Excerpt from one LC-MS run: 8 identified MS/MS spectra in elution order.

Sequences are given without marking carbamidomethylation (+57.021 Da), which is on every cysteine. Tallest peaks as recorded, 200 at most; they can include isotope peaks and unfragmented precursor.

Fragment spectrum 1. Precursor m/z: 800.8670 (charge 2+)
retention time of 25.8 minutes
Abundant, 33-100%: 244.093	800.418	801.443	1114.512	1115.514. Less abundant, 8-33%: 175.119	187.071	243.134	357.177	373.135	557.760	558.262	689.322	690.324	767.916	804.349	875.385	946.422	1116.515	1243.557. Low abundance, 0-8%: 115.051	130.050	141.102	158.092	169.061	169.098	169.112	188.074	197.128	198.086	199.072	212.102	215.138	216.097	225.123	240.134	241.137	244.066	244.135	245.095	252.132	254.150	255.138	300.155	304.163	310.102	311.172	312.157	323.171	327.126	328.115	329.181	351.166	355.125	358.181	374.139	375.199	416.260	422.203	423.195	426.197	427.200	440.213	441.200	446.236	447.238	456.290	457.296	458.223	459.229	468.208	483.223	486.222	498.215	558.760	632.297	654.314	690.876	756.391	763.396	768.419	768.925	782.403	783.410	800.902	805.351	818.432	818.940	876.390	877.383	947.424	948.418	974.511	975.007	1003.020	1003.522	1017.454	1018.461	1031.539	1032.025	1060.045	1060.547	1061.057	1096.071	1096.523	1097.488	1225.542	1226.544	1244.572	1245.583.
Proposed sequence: GGELEPAAADGGEAAER as its M+1 isotope, probability 99%
Mods: none
Monoisotopic mass: 1598.7172 Da
Cleavages seen: 14 of 16
Explained peaks:
mz,ion
115.051,b2
141.102,int PA-CO
158.092,y1-NH3
169.061,int GE-H2O
169.098,int PA
175.119,y1
187.071,int GE
188.074,int GE 13C
215.138,int EL-CO
216.097,a3
225.123,int EL-H2O
240.134,int PAA
241.137,int PAA 13C
243.134,int EL
244.093,b3
244.135,int EL 13C
245.095,b3 13C
300.155,int GEL
304.163,y2
311.172,int PAAA
329.181,a4
357.177,b4
358.181,b4 13C
375.199,y3
426.197,int PAAAD
427.200,int PAAAD 13C
446.236,y4
447.238,y4 13C
458.223,a5
459.229,a5 13C
468.208,b5-H2O
483.223,int PAAADG
486.222,b5
557.760,y12^2+
558.262,y12^2+ 13C
558.760,y12^2+ 13C2
632.297,y6
654.314,b7
689.322,y7
690.324,y7 13C
804.349,y8
805.351,y8 13C
875.385,y9
876.390,y9 13C
946.422,y10
947.424,y10 13C
1017.454,y11
1018.461,y11 13C
1097.488,y12-NH3
1114.512,y12
1115.514,y12 13C
1116.515,y12 13C2
1225.542,b14
1226.544,b14 13C
1243.557,y13

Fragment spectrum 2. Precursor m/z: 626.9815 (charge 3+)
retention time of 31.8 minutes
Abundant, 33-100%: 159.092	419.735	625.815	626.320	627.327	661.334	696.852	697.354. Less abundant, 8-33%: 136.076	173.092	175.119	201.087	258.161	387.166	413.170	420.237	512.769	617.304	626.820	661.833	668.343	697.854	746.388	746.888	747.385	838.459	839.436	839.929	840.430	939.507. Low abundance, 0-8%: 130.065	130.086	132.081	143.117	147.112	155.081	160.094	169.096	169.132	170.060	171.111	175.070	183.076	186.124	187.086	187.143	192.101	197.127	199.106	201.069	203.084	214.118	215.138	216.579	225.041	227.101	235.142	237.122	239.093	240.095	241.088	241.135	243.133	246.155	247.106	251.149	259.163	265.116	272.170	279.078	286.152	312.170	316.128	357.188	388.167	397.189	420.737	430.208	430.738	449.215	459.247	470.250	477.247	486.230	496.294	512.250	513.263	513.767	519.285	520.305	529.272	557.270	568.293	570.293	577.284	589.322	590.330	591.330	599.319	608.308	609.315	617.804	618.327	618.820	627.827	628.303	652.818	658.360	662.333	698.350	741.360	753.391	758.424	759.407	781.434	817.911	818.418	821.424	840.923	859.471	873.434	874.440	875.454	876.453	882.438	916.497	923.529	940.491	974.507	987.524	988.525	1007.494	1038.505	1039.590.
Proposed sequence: AEWVAAPEADGGPAGARPR as its M+1 isotope, probability 99%
Mods: none
Monoisotopic mass: 1876.9180 Da
Cleavages seen: 11 of 18
Explained peaks:
mz,ion
143.117,int VA-CO
155.081,int GP
159.092,imm W
160.094,imm W 13C
169.096,int AP
171.111,int VA
173.092,a2
175.119,y1
183.076,b2-H2O
199.106,int PE-CO
201.087,b2
227.101,int PE
258.161,int WV-CO
259.163,int WV-CO 13C
272.170,y2
286.152,int WV
316.128,int EW
387.166,b3
388.167,b3 13C
419.735,y9^2+
420.237,y9^2+ 13C
420.737,y9^2+ 13C2
477.247,y10^2+
486.230,b4
512.769,y11^2+
557.270,b5
568.293,y12-H2O^2+
577.284,y12^2+
617.304,y13-NH3^2+
617.804,y13-NH3^2+ 13C
652.818,y14-NH3^2+
661.334,y14^2+
661.833,y14^2+ 13C
662.333,y14^2+ 13C2
696.852,y15^2+
697.354,y15^2+ 13C
697.854,y15^2+ 13C2
698.350,y15^2+ 13C3
746.388,y16^2+
746.888,y16^2+ 13C
747.385,y16^2+ 13C2
781.434,y8
821.424,y9-NH3
838.459,y9
839.436,y17^2+
1007.494,y11-NH3

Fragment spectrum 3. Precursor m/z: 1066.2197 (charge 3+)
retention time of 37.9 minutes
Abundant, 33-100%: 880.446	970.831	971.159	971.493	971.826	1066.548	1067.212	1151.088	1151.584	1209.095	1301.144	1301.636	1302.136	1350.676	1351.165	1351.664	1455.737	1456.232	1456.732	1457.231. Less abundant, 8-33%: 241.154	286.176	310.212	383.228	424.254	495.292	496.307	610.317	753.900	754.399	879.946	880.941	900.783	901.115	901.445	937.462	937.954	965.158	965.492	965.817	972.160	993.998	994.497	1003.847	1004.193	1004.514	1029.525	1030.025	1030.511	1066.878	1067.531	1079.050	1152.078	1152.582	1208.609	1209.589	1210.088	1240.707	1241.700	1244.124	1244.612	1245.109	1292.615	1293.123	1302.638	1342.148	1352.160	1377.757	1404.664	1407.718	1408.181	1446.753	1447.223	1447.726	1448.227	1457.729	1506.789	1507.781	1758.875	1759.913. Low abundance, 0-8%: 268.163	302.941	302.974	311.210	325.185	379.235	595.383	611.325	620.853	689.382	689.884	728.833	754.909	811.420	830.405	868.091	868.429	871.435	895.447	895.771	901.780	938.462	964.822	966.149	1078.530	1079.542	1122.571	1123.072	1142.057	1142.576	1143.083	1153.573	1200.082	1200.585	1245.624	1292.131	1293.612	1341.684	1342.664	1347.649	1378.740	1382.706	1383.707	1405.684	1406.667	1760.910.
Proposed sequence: SVVPIVNADGSVALDHDEHPRPGTTAQTLAK as its M+1 isotope, probability 99%
Mods: none
Monoisotopic mass: 3194.6320 Da
Cleavages seen: 19 of 30
Explained peaks:
mz,ion
268.163,b3-H2O
286.176,b3
310.212,int VPI
383.228,b4
424.254,int PIVN
495.292,int PIVNA
496.307,b5
595.383,b6
610.317,int PIVNAD
611.325,int PIVNAD 13C
620.853,y12^2+
689.382,y13^2+
689.884,y13^2+ 13C
753.900,y14^2+
754.399,y14^2+ 13C
811.420,y15^2+
871.435,y16-NH3^2+
879.946,y16^2+
880.446,y16^2+ 13C
880.941,y16^2+ 13C2
937.462,y17^2+
970.831,y28^3+
971.159,y28^3+ 13C
971.493,y28^3+ 13C2
971.826,y28^3+ 13C3
993.998,y18^2+
994.497,y18^2+ 13C
1003.847,y29^3+
1029.525,y19^2+
1030.025,y19^2+ 13C
1079.050,y20^2+
1079.542,y20^2+ 13C
1122.571,y21^2+
1123.072,y21^2+ 13C
1142.057,y22-H2O^2+
1142.576,y22-NH3^2+
1143.083,y22-NH3^2+ 13C
1151.088,y22^2+
1151.584,y22^2+ 13C
1152.078,y22^2+ 13C2
1152.582,y22^2+ 13C3
1200.082,y23-NH3^2+
1200.585,y23-NH3^2+ 13C
1208.609,y23^2+
1240.707,y12
1241.700,y12 13C
1244.124,y24^2+
1292.131,y25-H2O^2+
1292.615,y25-NH3^2+
1293.123,y25-NH3^2+ 13C
1301.144,y25^2+
1301.636,y25^2+ 13C
1302.136,y25^2+ 13C2
1302.638,y25^2+ 13C3
1341.684,y26-H2O^2+
1342.148,y26-NH3^2+
1350.676,y26^2+
1377.757,y13
1382.706,b27^2+
1446.753,y28-H2O^2+
1447.223,y28-NH3^2+
1447.726,y28-NH3^2+ 13C
1448.227,y28-NH3^2+ 13C2
1455.737,y28^2+
1456.232,y28^2+ 13C
1456.732,y28^2+ 13C2
1457.231,y28^2+ 13C3
1506.789,y14
1507.781,y14 13C
1758.875,y16

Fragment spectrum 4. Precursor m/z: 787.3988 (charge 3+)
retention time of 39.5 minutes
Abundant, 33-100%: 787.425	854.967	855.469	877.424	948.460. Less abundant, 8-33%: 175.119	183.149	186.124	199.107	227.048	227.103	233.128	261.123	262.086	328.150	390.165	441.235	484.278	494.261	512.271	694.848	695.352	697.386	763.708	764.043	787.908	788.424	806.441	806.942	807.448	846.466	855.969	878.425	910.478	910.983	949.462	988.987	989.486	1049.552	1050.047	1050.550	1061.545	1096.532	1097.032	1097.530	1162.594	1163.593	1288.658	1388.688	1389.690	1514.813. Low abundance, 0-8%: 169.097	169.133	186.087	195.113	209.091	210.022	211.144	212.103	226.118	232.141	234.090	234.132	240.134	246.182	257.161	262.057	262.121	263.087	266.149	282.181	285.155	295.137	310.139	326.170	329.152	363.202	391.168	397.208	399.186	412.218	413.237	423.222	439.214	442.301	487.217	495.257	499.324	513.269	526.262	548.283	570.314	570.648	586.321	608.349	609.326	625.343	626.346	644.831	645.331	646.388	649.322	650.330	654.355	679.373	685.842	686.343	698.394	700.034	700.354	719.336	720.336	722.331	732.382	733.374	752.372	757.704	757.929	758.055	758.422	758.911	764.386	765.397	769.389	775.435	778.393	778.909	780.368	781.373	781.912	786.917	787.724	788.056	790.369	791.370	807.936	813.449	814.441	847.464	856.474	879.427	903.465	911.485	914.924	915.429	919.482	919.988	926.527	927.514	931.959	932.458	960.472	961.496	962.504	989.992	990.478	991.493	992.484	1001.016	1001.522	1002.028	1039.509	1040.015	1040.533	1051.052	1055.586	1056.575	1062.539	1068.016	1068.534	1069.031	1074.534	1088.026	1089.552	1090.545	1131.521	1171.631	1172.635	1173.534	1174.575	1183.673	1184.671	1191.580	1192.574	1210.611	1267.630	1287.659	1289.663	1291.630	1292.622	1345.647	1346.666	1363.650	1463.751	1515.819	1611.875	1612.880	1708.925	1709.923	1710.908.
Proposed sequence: TCPYEPPPAYKEIGQEGPVVK as its M+1 isotope, probability 90%
Mods: only the fixed ones
Monoisotopic mass: 2358.1566 Da
Cleavages seen: 13 of 20
Explained peaks:
mz,ion
234.090,a2
246.182,y2
262.086,b2
263.087,b2 13C
266.149,int PPA
363.202,int AYK
390.165,int PYE
391.168,int PYE 13C
442.301,y4
487.217,int PYEP
499.324,y5
700.034,y19^3+
806.441,y15^2+
806.942,y15^2+ 13C
807.448,y15^2+ 13C2
813.449,y8
846.466,y16-NH3^2+
854.967,y16^2+
855.469,y16^2+ 13C
855.969,y16^2+ 13C2
856.474,y16^2+ 13C3
910.478,y17-H2O^2+
910.983,y17-H2O^2+ 13C
911.485,y17-H2O^2+ 13C2
919.482,y17^2+
919.988,y17^2+ 13C
926.527,y9
1001.016,y18^2+
1001.522,y18^2+ 13C
1002.028,y18^2+ 13C2
1040.533,y19-H2O^2+
1049.552,y19^2+
1050.047,y19^2+ 13C
1050.550,y19^2+ 13C2
1051.052,y19^2+ 13C3
1055.586,y10
1183.673,y11
1184.671,y11 13C
1514.813,y14
1515.819,y14 13C
1611.875,y15
1612.880,y15 13C
1708.925,y16
1709.923,y16 13C

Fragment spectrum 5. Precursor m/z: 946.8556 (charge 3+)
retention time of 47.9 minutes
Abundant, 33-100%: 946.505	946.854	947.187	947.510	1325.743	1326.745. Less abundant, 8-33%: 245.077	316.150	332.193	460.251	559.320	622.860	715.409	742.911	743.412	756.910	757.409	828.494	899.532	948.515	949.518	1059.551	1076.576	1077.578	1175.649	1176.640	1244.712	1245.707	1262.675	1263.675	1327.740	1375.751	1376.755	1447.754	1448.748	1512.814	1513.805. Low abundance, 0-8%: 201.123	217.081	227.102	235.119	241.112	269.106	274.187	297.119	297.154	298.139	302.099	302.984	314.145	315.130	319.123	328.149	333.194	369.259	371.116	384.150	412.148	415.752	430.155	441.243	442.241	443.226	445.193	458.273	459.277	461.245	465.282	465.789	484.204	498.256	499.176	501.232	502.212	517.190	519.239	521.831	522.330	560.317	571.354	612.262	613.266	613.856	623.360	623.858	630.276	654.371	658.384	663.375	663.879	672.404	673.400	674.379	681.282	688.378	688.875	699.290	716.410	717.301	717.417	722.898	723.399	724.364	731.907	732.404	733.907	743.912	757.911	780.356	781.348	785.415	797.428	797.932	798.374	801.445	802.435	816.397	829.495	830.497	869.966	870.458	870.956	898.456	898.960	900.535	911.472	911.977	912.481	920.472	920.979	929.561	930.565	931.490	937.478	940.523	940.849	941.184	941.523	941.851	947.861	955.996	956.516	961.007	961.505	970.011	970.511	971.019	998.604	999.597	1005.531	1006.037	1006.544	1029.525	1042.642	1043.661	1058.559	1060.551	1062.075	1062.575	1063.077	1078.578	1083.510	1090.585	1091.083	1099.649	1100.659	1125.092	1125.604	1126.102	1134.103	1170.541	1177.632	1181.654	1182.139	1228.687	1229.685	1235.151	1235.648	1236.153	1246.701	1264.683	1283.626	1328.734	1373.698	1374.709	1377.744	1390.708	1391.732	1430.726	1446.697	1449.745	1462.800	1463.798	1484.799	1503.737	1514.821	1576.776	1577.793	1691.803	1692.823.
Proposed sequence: VLRPGGHLVISDMHPETVALGSIPSVR as its M+1 isotope, probability 99%
Mods: none
Monoisotopic mass: 2836.5382 Da
Cleavages seen: 17 of 26
Explained peaks:
mz,ion
201.123,int IS
227.102,int PE
235.119,int HP
241.112,int MH-CO
269.106,int MH
274.187,y2
298.139,int ISD-H2O
316.150,int ISD
328.149,int PET
369.259,b3
415.752,b8^2+
441.243,y4-NH3
458.273,y4
459.277,y4 13C
465.282,b9^2+
498.256,int PETVA
521.831,b10^2+
522.330,b10^2+ 13C
571.354,y5
613.856,b12-H2O^2+
622.860,b12^2+
623.360,b12^2+ 13C
623.858,b12^2+ 13C2
654.371,y13-H2O^2+
658.384,y6
663.375,y13^2+
663.879,y13^2+ 13C
688.378,b13^2+
688.875,b13^2+ 13C
715.409,y7
716.410,y7 13C
717.417,y7 13C2
722.898,y14-H2O^2+
723.399,y14-H2O^2+ 13C
731.907,y14^2+
732.404,y14^2+ 13C
756.910,b14^2+
757.409,b14^2+ 13C
757.911,b14^2+ 13C2
797.428,y15^2+
797.932,y15^2+ 13C
828.494,y8
829.495,y8 13C
830.497,y8 13C2
869.966,b16^2+
898.456,y17^2+
898.960,y17^2+ 13C
899.532,y9
900.535,y9 13C
911.472,b17-H2O^2+
911.977,b17-H2O^2+ 13C
912.481,b17-H2O^2+ 13C2
920.472,b17^2+
920.979,b17^2+ 13C
929.561,b9
930.565,b9 13C
940.523,p-H2O^3+
961.007,b18-H2O^2+
961.505,b18-H2O^2+ 13C
970.011,b18^2+
970.511,b18^2+ 13C
971.019,b18^2+ 13C2
998.604,y10
1005.531,b19^2+
1006.037,b19^2+ 13C
1006.544,b19^2+ 13C2
1042.642,b10
1062.075,b20^2+
1062.575,b20^2+ 13C
1063.077,b20^2+ 13C2
1090.585,b21^2+
1091.083,b21^2+ 13C
1099.649,y11
1100.659,y11 13C
1125.092,b22-H2O^2+
1134.103,b22^2+
1181.654,b23-H2O^2+
1182.139,b23-NH3^2+
1228.687,y12
1229.685,y12 13C
1235.151,y24^2+
1235.648,y24^2+ 13C
1236.153,y24^2+ 13C2
1244.712,b12
1245.707,b12 13C
1246.701,b12 13C2
1325.743,y13
1326.745,y13 13C
1327.740,y13 13C2
1328.734,y13 13C3
1375.751,b13
1376.755,b13 13C
1462.800,y14
1463.798,y14 13C
1512.814,b14
1513.805,b14 13C
1514.821,b14 13C2

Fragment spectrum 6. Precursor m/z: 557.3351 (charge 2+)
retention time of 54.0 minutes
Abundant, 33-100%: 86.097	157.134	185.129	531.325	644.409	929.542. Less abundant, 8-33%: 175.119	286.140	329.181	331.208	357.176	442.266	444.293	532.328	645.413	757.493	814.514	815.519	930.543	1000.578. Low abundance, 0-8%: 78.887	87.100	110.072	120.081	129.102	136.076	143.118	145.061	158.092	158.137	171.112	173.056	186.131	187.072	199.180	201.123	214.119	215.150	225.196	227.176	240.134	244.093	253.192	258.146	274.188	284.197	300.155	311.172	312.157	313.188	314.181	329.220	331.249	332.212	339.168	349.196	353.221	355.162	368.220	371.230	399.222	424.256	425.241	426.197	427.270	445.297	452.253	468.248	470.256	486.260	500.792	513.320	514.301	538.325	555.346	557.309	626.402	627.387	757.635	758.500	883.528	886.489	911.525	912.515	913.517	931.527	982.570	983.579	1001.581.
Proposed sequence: LAN[Deamidated]GLLSLGVR, probability 99%
Mods: deamidation on N3
Monoisotopic mass: 1112.6554 Da
Cleavages seen: 10 of 10
Explained peaks:
mz,ion
86.097,imm L/I
87.100,imm L/I 13C
143.118,int GL-CO
145.061,int N[Deamidated]G-CO
157.134,a2
158.092,y1-NH3
158.137,a2 13C
171.112,int GL
173.056,int N[Deamidated]G
175.119,y1
185.129,b2
186.131,b2 13C
187.072,int AN[Deamidated]
199.180,int LL-CO
201.123,int LS
227.176,int LL
240.134,int SLG-H2O
244.093,int AN[Deamidated]G
258.146,int SLG
274.188,y2
284.197,int GLL
286.140,int N[Deamidated]GL
300.155,b3
314.181,y3-NH3
329.181,a4
331.208,y3
332.212,y3 13C
339.168,b4-H2O
357.176,b4
371.230,int GLLS
399.222,int N[Deamidated]GLL
427.270,y4-NH3
442.266,a5
444.293,y4
445.297,y4 13C
452.253,b5-H2O
470.256,b5
500.792,y10^2+
513.320,y5-H2O
514.301,y5-NH3
531.325,y5
532.328,y5 13C
626.402,y6-H2O
627.387,y6-NH3
644.409,y6
645.413,y6 13C
757.493,y7
758.500,y7 13C
814.514,y8
815.519,y8 13C
911.525,y9-H2O
912.515,y9-NH3
913.517,y9-NH3 13C
929.542,y9
930.543,y9 13C
982.570,y10-H2O
983.579,y10-H2O 13C
1000.578,y10
1001.581,y10 13C

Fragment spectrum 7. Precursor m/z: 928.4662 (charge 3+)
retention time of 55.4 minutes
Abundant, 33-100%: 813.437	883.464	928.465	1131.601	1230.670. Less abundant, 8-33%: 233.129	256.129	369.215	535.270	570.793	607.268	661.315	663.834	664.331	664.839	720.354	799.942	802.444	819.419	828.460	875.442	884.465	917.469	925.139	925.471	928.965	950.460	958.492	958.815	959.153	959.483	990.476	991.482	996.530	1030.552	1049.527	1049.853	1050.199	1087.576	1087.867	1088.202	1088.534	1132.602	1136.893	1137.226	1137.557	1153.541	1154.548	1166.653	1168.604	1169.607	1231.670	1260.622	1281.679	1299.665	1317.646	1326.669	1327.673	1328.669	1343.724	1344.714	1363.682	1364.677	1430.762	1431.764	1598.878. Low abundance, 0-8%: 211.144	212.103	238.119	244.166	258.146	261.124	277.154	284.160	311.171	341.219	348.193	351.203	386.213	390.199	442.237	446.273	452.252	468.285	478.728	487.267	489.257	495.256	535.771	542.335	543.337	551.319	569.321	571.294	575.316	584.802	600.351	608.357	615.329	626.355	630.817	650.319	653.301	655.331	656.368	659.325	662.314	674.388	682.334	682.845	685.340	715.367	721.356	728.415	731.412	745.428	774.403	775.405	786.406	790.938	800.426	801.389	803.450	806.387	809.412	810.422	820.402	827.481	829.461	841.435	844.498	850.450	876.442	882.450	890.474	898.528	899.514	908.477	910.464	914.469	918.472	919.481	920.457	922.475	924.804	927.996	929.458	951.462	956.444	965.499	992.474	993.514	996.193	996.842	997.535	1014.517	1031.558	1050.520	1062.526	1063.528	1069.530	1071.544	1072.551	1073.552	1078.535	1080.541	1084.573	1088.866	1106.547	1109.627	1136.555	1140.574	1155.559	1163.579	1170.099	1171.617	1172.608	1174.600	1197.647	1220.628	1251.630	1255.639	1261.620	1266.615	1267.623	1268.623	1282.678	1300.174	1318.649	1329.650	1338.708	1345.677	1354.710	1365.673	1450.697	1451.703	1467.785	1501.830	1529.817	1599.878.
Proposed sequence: FGKVDALINNAGMSPLYDTLGDVNEK as its M+2 isotope, probability 85%
Mods: none
Monoisotopic mass: 2780.3691 Da
Cleavages seen: 12 of 25
Explained peaks:
mz,ion
258.146,y2-H2O
390.199,y3
661.315,y6
662.314,y6 13C
682.334,y12^2+
731.412,b7
774.403,y7
775.405,y7 13C
827.481,b8-NH3
844.498,b8
875.442,y8
876.442,y8 13C
990.476,y9
991.482,y9 13C
1080.541,b21-H2O^2+
1153.541,y10
1154.548,y10 13C
1155.559,y10 13C2
1266.615,y11
1267.623,y11 13C
1268.623,y11 13C2
1317.646,y25^2+
1345.677,y12-H2O
1363.682,y12
1364.677,y12 13C
1365.673,y12 13C2
1450.697,y13
1451.703,y13 13C

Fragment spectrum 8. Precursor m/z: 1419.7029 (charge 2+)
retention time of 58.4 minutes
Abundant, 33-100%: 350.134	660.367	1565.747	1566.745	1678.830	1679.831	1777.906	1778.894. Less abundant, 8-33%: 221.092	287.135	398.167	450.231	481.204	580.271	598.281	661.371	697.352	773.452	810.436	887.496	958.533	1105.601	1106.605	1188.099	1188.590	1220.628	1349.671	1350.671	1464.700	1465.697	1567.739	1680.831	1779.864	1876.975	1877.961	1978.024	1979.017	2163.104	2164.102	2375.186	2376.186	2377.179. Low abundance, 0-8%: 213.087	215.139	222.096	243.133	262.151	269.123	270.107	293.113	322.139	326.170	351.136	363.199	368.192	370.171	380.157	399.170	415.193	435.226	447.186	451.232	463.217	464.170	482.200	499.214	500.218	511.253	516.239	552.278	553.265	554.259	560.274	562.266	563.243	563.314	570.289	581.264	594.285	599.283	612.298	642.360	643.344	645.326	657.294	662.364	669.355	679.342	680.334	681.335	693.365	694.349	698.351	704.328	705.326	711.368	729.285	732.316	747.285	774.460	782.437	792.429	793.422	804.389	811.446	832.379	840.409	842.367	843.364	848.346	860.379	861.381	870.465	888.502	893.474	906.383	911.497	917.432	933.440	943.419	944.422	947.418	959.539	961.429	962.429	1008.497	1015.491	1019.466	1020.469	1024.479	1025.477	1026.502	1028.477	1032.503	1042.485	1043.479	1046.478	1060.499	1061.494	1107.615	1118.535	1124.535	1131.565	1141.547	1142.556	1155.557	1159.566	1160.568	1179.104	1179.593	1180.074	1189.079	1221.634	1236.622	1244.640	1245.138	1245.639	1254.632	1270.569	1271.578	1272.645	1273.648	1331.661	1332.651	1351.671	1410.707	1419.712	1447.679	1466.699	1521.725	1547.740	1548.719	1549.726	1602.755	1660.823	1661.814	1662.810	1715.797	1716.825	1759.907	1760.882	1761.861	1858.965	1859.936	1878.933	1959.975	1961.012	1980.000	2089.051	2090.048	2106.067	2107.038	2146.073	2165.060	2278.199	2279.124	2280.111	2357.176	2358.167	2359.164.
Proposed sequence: GYELPDGQTVVLTDEDFANLPLSTSR as its M+1 isotope, probability 99%
Mods: none
Monoisotopic mass: 2836.3767 Da
Cleavages seen: 23 of 25
Explained peaks:
mz,ion
213.087,int PD
215.139,int LT
221.092,b2
222.096,b2 13C
243.133,int EL
262.151,y2
269.123,int GQT-H2O
270.107,int PDG
287.135,int GQT
293.113,int YE
322.139,a3
326.170,int LPD
350.134,b3
351.136,b3 13C
363.199,y3
398.167,int PDGQ
399.170,int PDGQ 13C
435.226,a4
450.231,y4
451.232,y4 13C
463.217,b4
499.214,int PDGQT
500.218,int PDGQT 13C
560.274,b5
563.314,y5
598.281,int PDGQTV
599.283,int PDGQTV 13C
642.360,y6-H2O
643.344,y6-NH3
657.294,b6-H2O
660.367,y6
661.371,y6 13C
704.328,a7
705.326,a7 13C
732.316,b7
773.452,y7
774.460,y7 13C
832.379,a8
842.367,b8-H2O
843.364,b8-H2O 13C
860.379,b8
861.381,b8 13C
870.465,y8-NH3
887.496,y8
888.502,y8 13C
943.419,b9-H2O
944.422,b9-H2O 13C
958.533,y9
959.539,y9 13C
961.429,b9
962.429,b9 13C
1032.503,a10
1042.485,b10-H2O
1060.499,b10
1061.494,b10 13C
1105.601,y10
1106.605,y10 13C
1107.615,y10 13C2
1131.565,a11
1141.547,b11-H2O
1142.556,b11-H2O 13C
1159.566,b11
1160.568,b11 13C
1188.099,y22^2+
1188.590,y22^2+ 13C
1220.628,y11
1221.634,y11 13C
1244.640,y23^2+
1245.138,y23^2+ 13C
1245.639,y23^2+ 13C2
1254.632,b12-H2O
1272.645,b12
1273.648,b12 13C
1331.661,y12-H2O
1349.671,y12
1350.671,y12 13C
1351.671,y12 13C2
1447.679,y13-NH3
1464.700,y13
1465.697,y13 13C
1466.699,y13 13C2
1547.740,y14-H2O
1548.719,y14-NH3
1549.726,y14-NH3 13C
1565.747,y14
1566.745,y14 13C
1567.739,y14 13C2
1660.823,y15-H2O
1661.814,y15-H2O 13C
1662.810,y15-H2O 13C2
1678.830,y15
1679.831,y15 13C
1680.831,y15 13C2
1760.882,y16-NH3
1777.906,y16
1778.894,y16 13C
1858.965,y17-H2O
1859.936,y17-NH3
1876.975,y17
1978.024,y18
1979.017,y18 13C
2089.051,y19-NH3
2090.048,y19-NH3 13C
2106.067,y19
2146.073,y20-NH3
2163.104,y20
2164.102,y20 13C
2357.176,y22-H2O
2358.167,y22-NH3
2359.164,y22-NH3 13C
2375.186,y22
2376.186,y22 13C
2377.179,y22 13C2

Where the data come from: The material is from Frankia alni ACN14a. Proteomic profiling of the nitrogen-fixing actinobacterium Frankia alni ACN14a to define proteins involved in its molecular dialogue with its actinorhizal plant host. Sample conditions: strain: ACN14a. Enzyme used for proteolysis: trypsin. Data acquired on Q Exactive.